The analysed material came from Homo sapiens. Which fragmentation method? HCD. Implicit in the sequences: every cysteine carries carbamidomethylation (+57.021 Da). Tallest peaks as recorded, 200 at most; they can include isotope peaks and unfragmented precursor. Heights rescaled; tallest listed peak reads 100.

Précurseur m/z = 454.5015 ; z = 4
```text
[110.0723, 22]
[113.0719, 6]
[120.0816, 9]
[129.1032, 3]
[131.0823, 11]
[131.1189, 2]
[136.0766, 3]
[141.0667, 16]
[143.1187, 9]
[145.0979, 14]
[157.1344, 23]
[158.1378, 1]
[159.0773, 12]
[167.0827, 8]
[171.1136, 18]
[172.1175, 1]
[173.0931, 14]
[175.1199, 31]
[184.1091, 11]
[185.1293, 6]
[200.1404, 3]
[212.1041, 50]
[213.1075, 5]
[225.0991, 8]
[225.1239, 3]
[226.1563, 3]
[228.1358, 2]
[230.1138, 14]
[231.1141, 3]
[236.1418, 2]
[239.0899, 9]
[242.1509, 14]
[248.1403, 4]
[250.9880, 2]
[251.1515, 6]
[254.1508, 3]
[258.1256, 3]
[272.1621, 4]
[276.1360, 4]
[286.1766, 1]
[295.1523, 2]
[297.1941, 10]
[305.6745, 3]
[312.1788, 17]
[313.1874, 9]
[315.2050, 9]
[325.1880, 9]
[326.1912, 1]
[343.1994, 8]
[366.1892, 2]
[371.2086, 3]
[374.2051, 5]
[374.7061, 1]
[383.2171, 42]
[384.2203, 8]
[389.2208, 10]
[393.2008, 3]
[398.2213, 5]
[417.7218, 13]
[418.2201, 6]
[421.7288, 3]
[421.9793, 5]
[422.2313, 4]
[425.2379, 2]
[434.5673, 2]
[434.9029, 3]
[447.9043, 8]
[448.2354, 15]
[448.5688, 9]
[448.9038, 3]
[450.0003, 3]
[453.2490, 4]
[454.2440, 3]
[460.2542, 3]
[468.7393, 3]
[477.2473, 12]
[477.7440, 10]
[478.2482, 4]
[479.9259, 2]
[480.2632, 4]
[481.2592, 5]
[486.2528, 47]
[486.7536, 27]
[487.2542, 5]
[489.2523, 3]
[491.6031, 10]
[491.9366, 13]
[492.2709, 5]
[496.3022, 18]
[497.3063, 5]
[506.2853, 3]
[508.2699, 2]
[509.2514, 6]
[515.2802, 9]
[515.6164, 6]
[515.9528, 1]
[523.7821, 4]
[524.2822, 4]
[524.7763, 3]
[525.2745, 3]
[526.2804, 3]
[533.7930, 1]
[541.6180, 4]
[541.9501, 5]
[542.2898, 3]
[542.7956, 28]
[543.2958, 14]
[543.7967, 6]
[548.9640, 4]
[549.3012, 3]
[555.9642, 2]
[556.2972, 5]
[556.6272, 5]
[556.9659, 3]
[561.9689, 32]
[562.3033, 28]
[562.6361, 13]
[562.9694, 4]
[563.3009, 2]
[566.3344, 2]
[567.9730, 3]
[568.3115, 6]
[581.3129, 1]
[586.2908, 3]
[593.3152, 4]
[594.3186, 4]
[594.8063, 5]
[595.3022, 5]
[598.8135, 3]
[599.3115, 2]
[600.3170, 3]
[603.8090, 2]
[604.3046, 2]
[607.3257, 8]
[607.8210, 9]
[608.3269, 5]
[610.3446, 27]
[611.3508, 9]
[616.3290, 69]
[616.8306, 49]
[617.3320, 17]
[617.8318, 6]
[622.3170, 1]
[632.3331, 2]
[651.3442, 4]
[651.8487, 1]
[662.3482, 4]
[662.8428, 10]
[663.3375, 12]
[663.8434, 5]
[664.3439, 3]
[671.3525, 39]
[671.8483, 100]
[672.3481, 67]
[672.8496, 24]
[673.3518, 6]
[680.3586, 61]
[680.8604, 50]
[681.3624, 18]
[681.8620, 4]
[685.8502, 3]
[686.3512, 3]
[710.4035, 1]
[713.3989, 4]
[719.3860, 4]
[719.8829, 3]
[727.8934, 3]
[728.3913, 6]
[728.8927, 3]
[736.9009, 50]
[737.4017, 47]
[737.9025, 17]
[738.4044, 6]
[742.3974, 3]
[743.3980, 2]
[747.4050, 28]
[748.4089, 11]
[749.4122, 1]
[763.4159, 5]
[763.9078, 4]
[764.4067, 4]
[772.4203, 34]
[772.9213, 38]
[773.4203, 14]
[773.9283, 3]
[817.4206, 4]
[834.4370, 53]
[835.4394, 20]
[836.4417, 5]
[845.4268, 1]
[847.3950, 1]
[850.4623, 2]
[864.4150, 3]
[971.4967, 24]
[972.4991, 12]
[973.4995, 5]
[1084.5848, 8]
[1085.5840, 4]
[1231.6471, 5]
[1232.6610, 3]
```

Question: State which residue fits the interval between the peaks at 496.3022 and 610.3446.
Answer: A difference of 114.0424 is observed; it matches asparagine (N), residue mass 114.0429.

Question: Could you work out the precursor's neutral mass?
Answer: Multiplying (m/z − 1.00728) by 4 gives a neutral mass of 1813.977 Da.

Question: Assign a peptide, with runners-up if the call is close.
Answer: IGTAIQFLHSHNIAHR, probability 99%

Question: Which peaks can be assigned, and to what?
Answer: 671.85 (y11-NH3(2+)); 616.33 (y10(2+)); 672.35 (y11-NH3(2+) 13C); 680.36 (y11(2+)); 834.44 (y7); 736.90 (y12(2+)); 212.10 (int. GTA-H2O); 680.86 (y11(2+) 13C); 616.83 (y10(2+) 13C); 486.25 (y8(2+)); 737.40 (y12(2+) 13C); 383.22 (y3); 671.35 (y11-H2O(2+)); 772.92 (y13(2+) 13C); 772.42 (y13(2+)); 175.12 (y1); 747.41 (y6); 542.80 (y9(2+)); 610.34 (y5); 486.75 (y8(2+) 13C); 971.50 (y8); 672.85 (y11-NH3(2+) 13C2); 157.13 (int. AI-CO); 110.07 (imm(H)); 835.44 (y7 13C); 496.30 (y4); 171.11 (b2); 681.36 (y11(2+) 13C2); 617.33 (y10(2+) 13C2); 312.18 (y2); 737.90 (y12(2+) 13C2); 141.07 (int. GT-H2O); 773.42 (y13(2+) 13C2); 543.30 (y9(2+) 13C); 145.10 (int. TA-CO); 242.15 (int. IQ); 173.09 (int. TA); 230.11 (int. GTA); 417.72 (y7(2+)); 491.94 (y12(3+) 13C); 159.08 (int. GT); 477.25 (y8-H2O(2+)); 972.50 (y8 13C); 131.08 (int. GT-CO); 748.41 (y6 13C); 389.22 (int. IQF); 491.60 (y12(3+)); 315.21 (a4); 143.12 (a2); 607.82 (y10-NH3(2+)); 515.28 (y13(3+)); 611.35 (y5 13C); 325.19 (b4-H2O); 313.19 (int. AIQ); 120.08 (imm(F)); 384.22 (y3 13C); 225.10 (int. HS); 607.33 (y10-H2O(2+)); 343.20 (b4); 1084.58 (y9); 515.62 (y13(3+) 13C); 738.40 (y12(2+) 13C3); 251.15 (int. LH); 617.83 (y10(2+) 13C3); 185.13 (int. AI); 728.39 (y12-NH3(2+)); 673.35 (y11-NH3(2+) 13C3); 418.22 (y7(2+) 13C); 543.80 (y9(2+) 13C2); 568.31 (y15(3+) 13C); 374.21 (y6(2+)); 398.22 (int. FLH); 487.25 (y8(2+) 13C2); 763.42 (y13-H2O(2+)); 1231.65 (y10); 836.44 (y7 13C2); 608.33 (y10-NH3(2+) 13C); 973.50 (y8 13C2); 492.27 (y12(3+) 13C2); 213.11 (int. GTA-H2O 13C); 497.31 (y4 13C); 763.91 (y13-NH3(2+)); 276.14 (int. QF); 681.86 (y11(2+) 13C3); 593.32 (y5-NH3); 1085.58 (y9 13C); 248.14 (int. QF-CO); 764.41 (y13-NH3(2+) 13C); 272.16 (b3); 548.96 (y14(3+)); 713.40 (b7-H2O); 651.34 (b12-H2O(2+)); 728.89 (y12-NH3(2+) 13C); 526.28 (b10-NH3(2+)); 254.15 (b3-H2O); 727.89 (y12-H2O(2+)); 460.25 (int. AIQF); 567.97 (y15(3+)); 549.30 (y14(3+) 13C); 200.14 (int. NI-CO); 773.93 (y13(2+) 13C3); 1232.66 (y10 13C); 450.00 (p-H2O(4+)); 305.67 (y5(2+)); 566.33 (b6-H2O); 295.15 (y2-NH3); 366.19 (y3-NH3); 228.14 (int. NI); 326.19 (b4-H2O 13C); 515.95 (y13(3+) 13C2); 651.85 (b12-H2O(2+) 13C); 172.12 (b2 13C); 158.14 (int. AI-CO 13C); 374.71 (y6(2+) 13C); 749.41 (y6 13C2); 286.18 (int. TAI); 533.79 (y9-H2O(2+))

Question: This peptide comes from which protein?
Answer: MAP kinase-activated protein kinase 3 (MAPKAPK3, Q16644), residues 150 to 165.

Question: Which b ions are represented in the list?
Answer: b2, b3 and b4.

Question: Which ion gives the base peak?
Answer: For m/z 671.8483, the assignment is y11-NH3(2+): the last 11 residues (QFLHSHNIAHR), charge 2+ after loss of ammonia.

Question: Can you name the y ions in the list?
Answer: y1, y2, y3, y4, y5, y6, y7, y8, y9, y10, y11, y12, y13, y14 and y15.